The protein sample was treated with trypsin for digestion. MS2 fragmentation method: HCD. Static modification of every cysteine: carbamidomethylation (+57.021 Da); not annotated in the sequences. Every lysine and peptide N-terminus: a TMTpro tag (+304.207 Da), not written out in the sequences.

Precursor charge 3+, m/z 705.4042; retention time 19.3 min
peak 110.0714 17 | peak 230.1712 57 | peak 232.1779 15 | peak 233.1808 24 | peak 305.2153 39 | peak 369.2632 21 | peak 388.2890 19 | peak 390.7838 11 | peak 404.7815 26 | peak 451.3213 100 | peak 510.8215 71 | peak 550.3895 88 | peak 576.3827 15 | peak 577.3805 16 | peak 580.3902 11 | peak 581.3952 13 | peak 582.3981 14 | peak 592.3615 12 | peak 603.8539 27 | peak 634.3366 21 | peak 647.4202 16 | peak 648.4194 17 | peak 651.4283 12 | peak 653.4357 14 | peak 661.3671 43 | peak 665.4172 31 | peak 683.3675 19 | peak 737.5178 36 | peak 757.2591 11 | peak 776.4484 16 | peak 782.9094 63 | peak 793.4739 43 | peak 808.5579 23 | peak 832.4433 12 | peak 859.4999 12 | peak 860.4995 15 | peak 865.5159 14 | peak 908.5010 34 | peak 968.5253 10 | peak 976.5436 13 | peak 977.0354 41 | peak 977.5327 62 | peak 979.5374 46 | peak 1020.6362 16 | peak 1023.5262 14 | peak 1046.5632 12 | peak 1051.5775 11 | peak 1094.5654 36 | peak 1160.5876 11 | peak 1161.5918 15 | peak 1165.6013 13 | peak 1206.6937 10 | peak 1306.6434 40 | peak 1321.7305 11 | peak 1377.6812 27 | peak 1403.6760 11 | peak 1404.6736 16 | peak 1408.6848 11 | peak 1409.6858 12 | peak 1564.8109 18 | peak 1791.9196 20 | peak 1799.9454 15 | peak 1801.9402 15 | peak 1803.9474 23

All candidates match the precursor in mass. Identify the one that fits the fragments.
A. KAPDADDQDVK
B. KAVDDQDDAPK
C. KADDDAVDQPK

A = KAPDADDQDVK.

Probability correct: 99%
Fragment matches:
451.32 → y1
550.39 → y2
665.42 → y3
793.47 → y4
908.50 → y5
1023.53 → y6
1094.57 → y7
1306.64 → y9
1377.68 → y10
737.52 → b1
369.26 → b1²⁺
808.56 → b2
404.78 → b2²⁺
1020.64 → b4
510.82 → b4²⁺
1206.69 → b6
603.85 → b6²⁺
1321.73 → b7
661.37 → b7²⁺
1564.81 → b9
782.91 → b9²⁺
832.44 → b10²⁺
776.45 → y4-NH3
305.22 → intact tag